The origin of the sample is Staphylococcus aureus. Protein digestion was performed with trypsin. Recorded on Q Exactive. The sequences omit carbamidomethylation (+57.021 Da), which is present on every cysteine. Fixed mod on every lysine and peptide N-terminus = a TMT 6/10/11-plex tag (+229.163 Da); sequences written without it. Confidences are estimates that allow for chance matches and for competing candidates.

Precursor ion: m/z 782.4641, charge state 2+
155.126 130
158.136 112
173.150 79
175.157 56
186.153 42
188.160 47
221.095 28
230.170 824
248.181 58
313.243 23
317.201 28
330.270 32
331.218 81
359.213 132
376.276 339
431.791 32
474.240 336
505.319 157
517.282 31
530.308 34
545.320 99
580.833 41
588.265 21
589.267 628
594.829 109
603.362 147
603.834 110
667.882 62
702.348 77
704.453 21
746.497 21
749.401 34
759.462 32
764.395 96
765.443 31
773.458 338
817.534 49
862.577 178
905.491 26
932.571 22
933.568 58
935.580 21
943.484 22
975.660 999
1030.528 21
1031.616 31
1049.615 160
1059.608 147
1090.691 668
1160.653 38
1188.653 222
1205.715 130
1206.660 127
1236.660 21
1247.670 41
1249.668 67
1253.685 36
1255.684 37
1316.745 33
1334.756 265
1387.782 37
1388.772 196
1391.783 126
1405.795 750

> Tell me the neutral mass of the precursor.
1562.914 Da, calculated as (m/z − 1.00728) × 2.

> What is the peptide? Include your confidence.
* EDDIKEK	99%

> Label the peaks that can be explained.
- whole tag, 230.170
- a1+, 331.218
- b1+, 359.213
- y1+, 376.276
- b2+, 474.240
- y2+, 505.319
- b5++, 530.308
- b3+, 589.267
- b6++, 594.829
- y6++, 603.362
- b4+, 702.348
- precursor-H2O++, 773.458
- y3+, 862.577
- y4+, 975.660
- a5+, 1031.616
- b5+, 1059.608
- y5+, 1090.691
- a6+, 1160.653
- b6+, 1188.653
- y6+, 1205.715

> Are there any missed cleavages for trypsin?
1, located after K5.

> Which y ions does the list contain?
y1, y2, y3, y4, y5 and y6.